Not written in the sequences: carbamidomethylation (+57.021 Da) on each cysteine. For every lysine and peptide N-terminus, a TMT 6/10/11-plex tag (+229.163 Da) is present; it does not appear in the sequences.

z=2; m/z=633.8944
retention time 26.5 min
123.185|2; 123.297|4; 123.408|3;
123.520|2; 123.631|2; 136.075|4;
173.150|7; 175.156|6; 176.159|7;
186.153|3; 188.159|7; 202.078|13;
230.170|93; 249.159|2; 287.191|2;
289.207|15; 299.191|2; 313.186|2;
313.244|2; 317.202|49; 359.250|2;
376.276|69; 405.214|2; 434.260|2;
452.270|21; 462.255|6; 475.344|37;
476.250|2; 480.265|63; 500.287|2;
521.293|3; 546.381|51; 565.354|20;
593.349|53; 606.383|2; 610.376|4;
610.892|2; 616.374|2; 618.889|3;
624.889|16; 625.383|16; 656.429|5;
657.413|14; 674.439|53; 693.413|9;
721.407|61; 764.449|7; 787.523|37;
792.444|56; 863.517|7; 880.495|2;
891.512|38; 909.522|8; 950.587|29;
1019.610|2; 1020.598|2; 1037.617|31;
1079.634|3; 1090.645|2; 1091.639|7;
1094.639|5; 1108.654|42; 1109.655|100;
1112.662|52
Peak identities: y1+ +K 376.276 | y2+ +V 475.344 | y3+ +A 546.381 | y4+ +Q 674.439 | y5+ +I 787.523 | y6+ +Y 950.587 | b1+ +S 317.202 | b2+ +Y 480.265 | b3+ +I 593.349 | b4+ +Q 721.407 | b5+ +A 792.444 | b6+ +V 891.512 | y1-NH3+ 359.250 | y4-H2O+ 656.429 | y4-NH3+ 657.413 | b2-H2O+ 462.255 | a1+ 289.207 | a2+ 452.270 | a3+ 565.354 | a4+ 693.413 | a5+ 764.449 | a6+ 863.517 | precursor-H2O++ 624.889 | precursor-NH3++ 625.383 | internal IQA 313.186 | internal YIQ 405.214 | internal YIQA 476.250 | imm. Y 136.075 | cleaved tag 230.170
Interpretation: SYIQAVK
Confidence: confident
Modifications: only the fixed ones | Explained intensity: 71% | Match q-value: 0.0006 | Neutral mass: 1265.774 Da | Order not shown by the fragments: none

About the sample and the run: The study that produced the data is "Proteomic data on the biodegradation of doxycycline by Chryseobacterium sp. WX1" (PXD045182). Sample origin: Chryseobacterium sp. P567. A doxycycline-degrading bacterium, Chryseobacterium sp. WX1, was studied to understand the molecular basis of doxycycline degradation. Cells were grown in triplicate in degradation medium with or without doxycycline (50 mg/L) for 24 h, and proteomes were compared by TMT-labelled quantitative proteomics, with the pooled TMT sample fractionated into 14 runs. Recorded for this sample: strain: WX1; material: cells; time: 24 h; medium: doxycycline degradation medium. Enzyme: trypsin. Data were collected with HCD fragmentation on Orbitrap Exploris 480.